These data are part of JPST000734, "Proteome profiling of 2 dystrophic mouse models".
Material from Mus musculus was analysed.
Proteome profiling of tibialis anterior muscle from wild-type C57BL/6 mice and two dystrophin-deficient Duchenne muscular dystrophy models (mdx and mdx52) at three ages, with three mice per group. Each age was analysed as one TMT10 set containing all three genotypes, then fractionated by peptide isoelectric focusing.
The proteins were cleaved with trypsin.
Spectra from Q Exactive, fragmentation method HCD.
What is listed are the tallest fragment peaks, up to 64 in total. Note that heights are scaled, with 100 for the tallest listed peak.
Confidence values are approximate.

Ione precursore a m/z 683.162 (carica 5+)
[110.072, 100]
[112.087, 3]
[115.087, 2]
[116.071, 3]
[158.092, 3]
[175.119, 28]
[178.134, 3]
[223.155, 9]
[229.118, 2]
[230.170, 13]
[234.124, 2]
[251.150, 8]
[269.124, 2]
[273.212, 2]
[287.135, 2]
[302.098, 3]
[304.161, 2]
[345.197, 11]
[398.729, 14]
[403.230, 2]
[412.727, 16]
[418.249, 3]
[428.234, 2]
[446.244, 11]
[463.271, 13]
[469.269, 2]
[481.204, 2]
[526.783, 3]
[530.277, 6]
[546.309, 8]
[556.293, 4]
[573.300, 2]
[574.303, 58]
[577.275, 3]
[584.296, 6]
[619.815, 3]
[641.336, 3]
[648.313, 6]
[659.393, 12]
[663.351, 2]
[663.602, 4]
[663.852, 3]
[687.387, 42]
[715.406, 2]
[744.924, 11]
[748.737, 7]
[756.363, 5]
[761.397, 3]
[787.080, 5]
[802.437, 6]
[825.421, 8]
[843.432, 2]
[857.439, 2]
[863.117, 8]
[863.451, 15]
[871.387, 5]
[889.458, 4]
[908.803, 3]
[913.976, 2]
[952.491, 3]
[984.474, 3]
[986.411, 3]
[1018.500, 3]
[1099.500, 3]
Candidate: unassigned
Precursor neutral mass: 3410.774 Da